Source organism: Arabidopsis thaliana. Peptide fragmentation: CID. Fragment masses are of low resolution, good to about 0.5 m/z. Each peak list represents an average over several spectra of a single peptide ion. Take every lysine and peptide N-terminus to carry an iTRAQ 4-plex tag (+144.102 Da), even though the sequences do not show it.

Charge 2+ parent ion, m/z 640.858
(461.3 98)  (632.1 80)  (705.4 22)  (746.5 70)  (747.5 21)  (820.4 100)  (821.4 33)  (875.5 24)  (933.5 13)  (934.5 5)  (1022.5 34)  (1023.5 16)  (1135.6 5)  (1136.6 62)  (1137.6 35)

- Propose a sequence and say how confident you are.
  NFEGLDLGK
Est. probability: 99%

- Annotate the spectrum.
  {"y3": 461.3, "y6": 746.5, "y7": 875.5, "y8": 1022.5, "b5": 705.4, "b6": 820.4, "b7": 933.5, "precursor-H2O++": 632.1, "y6 13C": 747.5, "b6 13C": 821.4, "b7 13C": 934.5, "y8 13C": 1023.5}

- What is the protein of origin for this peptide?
  Glycolate oxidase 1 (GLO1, Q9LRR9), residues 182 to 190; it is shared, with other genes numbering 2.